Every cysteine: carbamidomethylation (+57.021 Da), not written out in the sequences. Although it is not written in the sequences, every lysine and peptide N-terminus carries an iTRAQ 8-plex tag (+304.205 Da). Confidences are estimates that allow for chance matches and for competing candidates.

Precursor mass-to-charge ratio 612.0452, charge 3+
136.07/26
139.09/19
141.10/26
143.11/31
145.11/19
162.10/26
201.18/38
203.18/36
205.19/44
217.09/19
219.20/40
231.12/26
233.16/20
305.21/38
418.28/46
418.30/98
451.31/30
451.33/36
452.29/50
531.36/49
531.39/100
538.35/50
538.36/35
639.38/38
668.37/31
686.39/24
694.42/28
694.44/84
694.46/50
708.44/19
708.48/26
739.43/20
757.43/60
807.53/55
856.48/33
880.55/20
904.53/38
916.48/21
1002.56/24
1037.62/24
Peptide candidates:
  LIYLFTAGLSK: 99%
Elemental formula: C74[13C]14H144N18[15N]2O21
Theoretical neutral mass: 1833.1225 Da
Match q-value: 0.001
Protein match: Stabilin 1 (STAB1, A0ABI8A9R0)
Taxon: Felis catus
Neutral mass: 1833.114 Da
Interpreted peaks:
305.21  whole tag
418.30  b1
531.39  b2
538.35  y2
694.44  b3
807.53  b4
880.55  y6
1037.62  b6-H2O

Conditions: The sample was obtained from Felis catus. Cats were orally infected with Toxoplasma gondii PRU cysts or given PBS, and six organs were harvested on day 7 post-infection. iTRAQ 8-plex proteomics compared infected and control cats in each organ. Conditions of this sample: time: 7 days post-infection. Digestion protease: trypsin. Measurements were performed with TripleTOF 5600 as the instrument.